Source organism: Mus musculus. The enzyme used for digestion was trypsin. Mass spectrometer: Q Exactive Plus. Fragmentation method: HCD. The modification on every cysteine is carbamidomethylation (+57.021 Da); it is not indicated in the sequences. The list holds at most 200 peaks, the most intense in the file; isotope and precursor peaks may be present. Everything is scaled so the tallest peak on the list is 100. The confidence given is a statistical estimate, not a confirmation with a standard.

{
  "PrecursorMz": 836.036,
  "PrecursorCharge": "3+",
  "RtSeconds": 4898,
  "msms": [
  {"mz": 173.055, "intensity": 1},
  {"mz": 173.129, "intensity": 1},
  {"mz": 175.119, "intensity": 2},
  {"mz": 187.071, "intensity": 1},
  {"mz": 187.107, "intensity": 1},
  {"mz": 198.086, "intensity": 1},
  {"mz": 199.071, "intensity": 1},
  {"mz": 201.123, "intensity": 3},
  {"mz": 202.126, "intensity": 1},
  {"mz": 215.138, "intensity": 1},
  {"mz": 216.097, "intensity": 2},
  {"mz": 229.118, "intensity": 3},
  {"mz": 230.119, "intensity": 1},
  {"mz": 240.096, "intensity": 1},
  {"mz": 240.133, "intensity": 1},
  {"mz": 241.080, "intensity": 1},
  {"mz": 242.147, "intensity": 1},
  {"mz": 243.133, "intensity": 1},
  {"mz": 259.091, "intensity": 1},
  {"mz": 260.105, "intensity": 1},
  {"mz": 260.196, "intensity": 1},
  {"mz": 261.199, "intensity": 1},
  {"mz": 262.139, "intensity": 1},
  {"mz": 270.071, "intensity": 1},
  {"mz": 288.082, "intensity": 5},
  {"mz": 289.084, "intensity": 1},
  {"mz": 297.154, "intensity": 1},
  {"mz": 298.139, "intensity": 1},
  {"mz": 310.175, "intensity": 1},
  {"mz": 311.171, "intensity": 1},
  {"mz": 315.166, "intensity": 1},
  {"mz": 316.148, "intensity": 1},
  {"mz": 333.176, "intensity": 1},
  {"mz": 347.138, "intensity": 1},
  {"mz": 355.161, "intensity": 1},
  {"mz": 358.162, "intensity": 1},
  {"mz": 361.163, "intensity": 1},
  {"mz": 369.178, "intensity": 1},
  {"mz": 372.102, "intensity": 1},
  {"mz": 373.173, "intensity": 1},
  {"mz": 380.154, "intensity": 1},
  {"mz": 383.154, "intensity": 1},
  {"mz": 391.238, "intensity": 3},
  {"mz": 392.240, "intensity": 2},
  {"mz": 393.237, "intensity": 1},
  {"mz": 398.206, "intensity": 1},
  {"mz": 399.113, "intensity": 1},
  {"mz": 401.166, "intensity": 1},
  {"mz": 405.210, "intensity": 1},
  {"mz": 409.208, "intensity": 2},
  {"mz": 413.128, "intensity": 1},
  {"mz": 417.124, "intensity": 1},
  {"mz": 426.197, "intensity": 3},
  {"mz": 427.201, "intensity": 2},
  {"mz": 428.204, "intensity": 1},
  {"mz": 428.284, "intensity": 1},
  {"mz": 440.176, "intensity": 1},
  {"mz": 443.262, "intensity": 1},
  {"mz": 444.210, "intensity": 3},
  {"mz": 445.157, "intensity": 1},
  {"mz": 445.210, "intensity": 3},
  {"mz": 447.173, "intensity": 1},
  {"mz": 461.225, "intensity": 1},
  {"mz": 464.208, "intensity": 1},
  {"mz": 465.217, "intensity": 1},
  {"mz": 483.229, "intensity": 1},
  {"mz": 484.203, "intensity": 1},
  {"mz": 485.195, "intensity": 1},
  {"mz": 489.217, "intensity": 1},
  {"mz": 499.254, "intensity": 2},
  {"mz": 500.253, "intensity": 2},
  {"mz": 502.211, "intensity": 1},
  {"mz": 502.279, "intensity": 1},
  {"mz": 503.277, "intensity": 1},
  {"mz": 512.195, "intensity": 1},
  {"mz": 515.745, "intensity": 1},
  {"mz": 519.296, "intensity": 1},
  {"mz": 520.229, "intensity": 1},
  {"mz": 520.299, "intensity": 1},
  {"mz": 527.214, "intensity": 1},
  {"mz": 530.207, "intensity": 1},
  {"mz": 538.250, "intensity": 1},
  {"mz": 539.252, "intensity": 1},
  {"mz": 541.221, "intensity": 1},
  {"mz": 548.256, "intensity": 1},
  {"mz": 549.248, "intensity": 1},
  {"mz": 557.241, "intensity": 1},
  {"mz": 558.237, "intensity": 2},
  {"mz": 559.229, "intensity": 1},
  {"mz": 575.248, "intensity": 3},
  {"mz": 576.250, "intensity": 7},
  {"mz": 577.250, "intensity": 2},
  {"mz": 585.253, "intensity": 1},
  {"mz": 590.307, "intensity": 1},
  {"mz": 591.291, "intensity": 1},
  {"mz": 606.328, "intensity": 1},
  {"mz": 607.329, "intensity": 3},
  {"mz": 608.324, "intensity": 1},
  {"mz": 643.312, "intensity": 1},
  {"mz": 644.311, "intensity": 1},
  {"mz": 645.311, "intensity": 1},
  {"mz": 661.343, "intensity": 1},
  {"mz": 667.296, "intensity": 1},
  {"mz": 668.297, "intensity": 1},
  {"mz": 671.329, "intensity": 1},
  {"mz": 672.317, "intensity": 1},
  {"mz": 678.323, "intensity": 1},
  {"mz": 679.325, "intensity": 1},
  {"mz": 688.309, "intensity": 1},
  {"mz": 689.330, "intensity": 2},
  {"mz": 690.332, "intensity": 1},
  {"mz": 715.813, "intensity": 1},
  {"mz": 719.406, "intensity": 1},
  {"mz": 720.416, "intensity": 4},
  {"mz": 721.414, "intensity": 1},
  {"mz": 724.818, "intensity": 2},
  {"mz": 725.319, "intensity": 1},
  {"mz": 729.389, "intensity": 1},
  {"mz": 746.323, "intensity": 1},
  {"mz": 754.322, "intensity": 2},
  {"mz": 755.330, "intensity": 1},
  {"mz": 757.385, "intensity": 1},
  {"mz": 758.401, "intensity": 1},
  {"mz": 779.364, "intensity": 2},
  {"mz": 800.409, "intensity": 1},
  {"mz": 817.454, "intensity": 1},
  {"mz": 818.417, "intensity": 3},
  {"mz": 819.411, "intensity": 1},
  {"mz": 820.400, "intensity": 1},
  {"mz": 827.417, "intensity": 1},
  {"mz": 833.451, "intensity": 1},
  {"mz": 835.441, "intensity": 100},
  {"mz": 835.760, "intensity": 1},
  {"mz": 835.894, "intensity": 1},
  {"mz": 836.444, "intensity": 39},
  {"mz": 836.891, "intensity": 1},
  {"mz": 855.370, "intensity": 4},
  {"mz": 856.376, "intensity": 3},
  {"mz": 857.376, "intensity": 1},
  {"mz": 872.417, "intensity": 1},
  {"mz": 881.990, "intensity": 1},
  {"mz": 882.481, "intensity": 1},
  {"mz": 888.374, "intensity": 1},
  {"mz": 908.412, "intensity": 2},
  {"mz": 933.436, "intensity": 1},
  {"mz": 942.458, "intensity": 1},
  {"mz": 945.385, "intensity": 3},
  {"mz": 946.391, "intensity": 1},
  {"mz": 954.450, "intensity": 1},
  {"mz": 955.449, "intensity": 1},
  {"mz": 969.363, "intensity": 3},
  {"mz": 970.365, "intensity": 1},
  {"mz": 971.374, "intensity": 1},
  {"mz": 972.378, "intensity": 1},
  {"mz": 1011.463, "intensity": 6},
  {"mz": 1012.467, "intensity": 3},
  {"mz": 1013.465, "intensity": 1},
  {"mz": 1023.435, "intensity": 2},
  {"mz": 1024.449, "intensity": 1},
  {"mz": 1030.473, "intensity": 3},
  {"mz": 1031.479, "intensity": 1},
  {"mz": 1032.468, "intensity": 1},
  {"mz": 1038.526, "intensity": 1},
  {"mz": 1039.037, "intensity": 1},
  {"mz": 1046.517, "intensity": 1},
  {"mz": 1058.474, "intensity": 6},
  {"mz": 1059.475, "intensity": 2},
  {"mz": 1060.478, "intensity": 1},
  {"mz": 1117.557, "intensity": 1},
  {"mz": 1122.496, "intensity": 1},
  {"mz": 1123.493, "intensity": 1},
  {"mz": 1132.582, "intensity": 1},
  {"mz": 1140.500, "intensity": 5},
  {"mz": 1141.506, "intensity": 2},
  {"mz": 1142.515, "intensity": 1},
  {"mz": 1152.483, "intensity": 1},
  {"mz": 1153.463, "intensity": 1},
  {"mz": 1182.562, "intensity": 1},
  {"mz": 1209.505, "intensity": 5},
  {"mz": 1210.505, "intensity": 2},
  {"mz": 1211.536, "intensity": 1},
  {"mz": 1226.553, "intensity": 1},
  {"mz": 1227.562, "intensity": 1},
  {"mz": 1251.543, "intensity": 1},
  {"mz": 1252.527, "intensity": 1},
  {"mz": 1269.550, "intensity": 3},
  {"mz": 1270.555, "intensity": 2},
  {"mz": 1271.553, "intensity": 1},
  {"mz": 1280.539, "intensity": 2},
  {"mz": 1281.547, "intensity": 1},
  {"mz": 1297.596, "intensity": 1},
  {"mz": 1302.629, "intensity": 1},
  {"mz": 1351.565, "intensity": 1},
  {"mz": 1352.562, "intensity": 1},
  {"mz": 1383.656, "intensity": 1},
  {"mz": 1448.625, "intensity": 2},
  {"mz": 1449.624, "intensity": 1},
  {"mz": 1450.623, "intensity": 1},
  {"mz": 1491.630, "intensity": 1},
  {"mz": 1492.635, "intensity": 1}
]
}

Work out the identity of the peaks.
y1 (175.119), b2 (187.071), internal PAA (240.133), internal AGL (242.147), internal PAAG (297.154), y3 (405.210), internal PAAGE (426.197), internal PAAGED (541.221), y4 (591.291), y12-H2O 2+ (667.296), y5 (678.323), y5 M+1 (679.325), y13-H2O 2+ (715.813), y13 2+ (724.818), y13 2+ M+1 (725.319), y6 (779.364), b17-H2O 2+ (855.370), b8 (888.374), y7 (908.412), b9 (945.385), b9 M+1 (946.391), y8 (1023.435), a10 (1030.473), a10 M+1 (1031.479), b10 (1058.474), b10 M+1 (1059.475), b10 M+2 (1060.478), y9 (1152.483), y10 (1209.505), y10 M+1 (1210.505), b12 (1226.553), b12 M+1 (1227.562), y11 (1280.539), y11 M+1 (1281.547), b13 (1297.596), y12 (1351.565), y12 M+1 (1352.562), y13 (1448.625), y13 M+1 (1449.624), y13 M+2 (1450.623)

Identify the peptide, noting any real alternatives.
AN(+0.98)DTREEAGLPAAGEDETSWTER
ID confidence: good
Alternatives: none close

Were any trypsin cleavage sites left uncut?
The missed-cleavage count is 1, with no cut after R5.

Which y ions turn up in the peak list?
y1, y3, y4, y5, y6, y7, y8, y9, y10, y11, y12 and y13.